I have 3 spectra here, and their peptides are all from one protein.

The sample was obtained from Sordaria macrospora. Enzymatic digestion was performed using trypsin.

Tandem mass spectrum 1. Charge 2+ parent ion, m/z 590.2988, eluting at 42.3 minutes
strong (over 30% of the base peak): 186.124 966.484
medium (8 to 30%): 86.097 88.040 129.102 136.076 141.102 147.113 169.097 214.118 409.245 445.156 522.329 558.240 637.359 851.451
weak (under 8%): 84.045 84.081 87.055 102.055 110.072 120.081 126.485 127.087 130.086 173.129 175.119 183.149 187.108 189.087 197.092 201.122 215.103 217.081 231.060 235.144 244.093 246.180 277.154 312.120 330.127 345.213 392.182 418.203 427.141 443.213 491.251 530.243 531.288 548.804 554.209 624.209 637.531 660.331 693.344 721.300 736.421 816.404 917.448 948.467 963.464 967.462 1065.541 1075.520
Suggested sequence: NVDDVDIYVK (confidence 0.99)
Fragment ions: 147.113 [y1] | 246.180 [y2] | 409.245 [y3] | 522.329 [y4] | 637.359 [y5] | 736.421 [y6] | 851.451 [y7] | 966.484 [y8] | 1065.541 [y9] | 214.118 [b2] | 129.102 [y1-H2O] | 130.086 [y1-NH3] | 948.467 [y8-H2O] | 197.092 [b2-NH3] | 312.120 [b3-NH3] | 427.141 [b4-NH3] | 87.055 [a1] | 186.124 [a2] | 187.108 [internal-VD-CO] | 215.103 [internal-VD] | 231.060 [internal-DD] | 277.154 [internal-IY] | 330.127 [internal-VDD] | 392.182 [internal-DIY] | 443.213 [internal-DVDI] | 445.156 [internal-DDVD] | 491.251 [internal-VDIY] | 84.081 [K-NH3 immonium] | 86.097 [L/I immonium] | 88.040 [D immonium] | 136.076 [Y immonium]

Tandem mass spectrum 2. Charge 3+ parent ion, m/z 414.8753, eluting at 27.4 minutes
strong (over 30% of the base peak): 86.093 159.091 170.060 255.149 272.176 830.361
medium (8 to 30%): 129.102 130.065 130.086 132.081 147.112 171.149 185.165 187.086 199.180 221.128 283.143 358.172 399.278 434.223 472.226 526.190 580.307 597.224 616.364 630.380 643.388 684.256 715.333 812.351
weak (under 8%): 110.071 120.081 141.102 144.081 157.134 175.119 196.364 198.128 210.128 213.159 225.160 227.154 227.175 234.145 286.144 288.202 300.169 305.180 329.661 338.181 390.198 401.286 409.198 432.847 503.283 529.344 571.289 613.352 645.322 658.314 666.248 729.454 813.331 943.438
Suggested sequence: WIIN(+0.98)GSHEASK (confidence 0.99)
Fragment ions: 147.112 [y1] | 234.145 [y2] | 305.180 [y3] | 434.223 [y4] | 571.289 [y5] | 286.144 [y5²⁺] | 658.314 [y6] | 329.661 [y6²⁺] | 715.333 [y7] | 358.172 [y7²⁺] | 830.361 [y8] | 943.438 [y9] | 472.226 [y9²⁺] | 300.169 [b2] | 129.102 [y1-H2O] | 130.086 [y1-NH3] | 812.351 [y8-H2O] | 813.331 [y8-NH3] | 272.176 [a2] | 409.198 [precursor-NH3³⁺] | 199.180 [internal-II-CO] | 227.175 [internal-II] | 110.071 [H immonium] | 159.091 [W immonium]

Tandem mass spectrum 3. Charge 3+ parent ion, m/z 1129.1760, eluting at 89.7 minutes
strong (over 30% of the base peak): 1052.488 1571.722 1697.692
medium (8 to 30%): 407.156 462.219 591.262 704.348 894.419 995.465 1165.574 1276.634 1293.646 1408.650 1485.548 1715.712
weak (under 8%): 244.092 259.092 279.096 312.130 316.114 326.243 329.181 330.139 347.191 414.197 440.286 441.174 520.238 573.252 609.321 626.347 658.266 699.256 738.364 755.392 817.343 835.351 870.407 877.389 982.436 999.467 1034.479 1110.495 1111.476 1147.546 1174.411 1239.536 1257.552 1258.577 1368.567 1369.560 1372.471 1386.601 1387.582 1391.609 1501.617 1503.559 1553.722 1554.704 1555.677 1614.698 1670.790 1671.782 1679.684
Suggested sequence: LVLNGEEDEEEEGGNTVYDQLGTW(+3.99)IEDEAK (confidence 0.90)
Fragment ions: 347.191 [y3] | 462.219 [y4] | 591.262 [y5] | 704.348 [y6] | 894.419 [y7] | 995.465 [y8] | 1052.488 [y9] | 1165.574 [y10] | 1293.646 [y11] | 1408.650 [y12] | 1571.722 [y13] | 1670.790 [y14] | 326.243 [b3] | 440.286 [b4] | 626.347 [b6] | 755.392 [b7] | 870.407 [b8] | 999.467 [b9] | 1257.552 [b11] | 1386.601 [b12] | 1614.698 [b15] | 1715.712 [b16] | 329.181 [y3-H2O] | 573.252 [y5-H2O] | 877.389 [y7-NH3] | 1034.479 [y9-H2O] | 1147.546 [y10-H2O] | 1391.609 [y12-NH3] | 1553.722 [y13-H2O] | 1554.704 [y13-NH3] | 609.321 [b6-NH3] | 738.364 [b7-NH3] | 982.436 [b9-NH3] | 1110.495 [b10-H2O] | 1111.476 [b10-NH3] | 1239.536 [b11-H2O] | 1368.567 [b12-H2O] | 1369.560 [b12-NH3] | 1697.692 [b16-H2O] | 244.092 [internal-DQ] | 259.092 [internal-EE] | 279.096 [internal-YD] | 316.114 [internal-GEE] | 330.139 [internal-GGNT] | 407.156 [internal-YDQ] | 414.197 [internal-LNGE] | 520.238 [internal-YDQL] | 1671.782 [y14 13C]

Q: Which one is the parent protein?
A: W2 domain-containing protein (SMACR_06459, A0A8S8ZMJ6).

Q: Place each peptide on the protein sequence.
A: WIINGSHEASK (76-86), LVLNGEEDEEEEGGNTVYDQLGTWIEDEAK (247-276), NVDDVDIYVK (283-292).

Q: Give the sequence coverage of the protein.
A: covered=51; length=426 residues; coverage=12%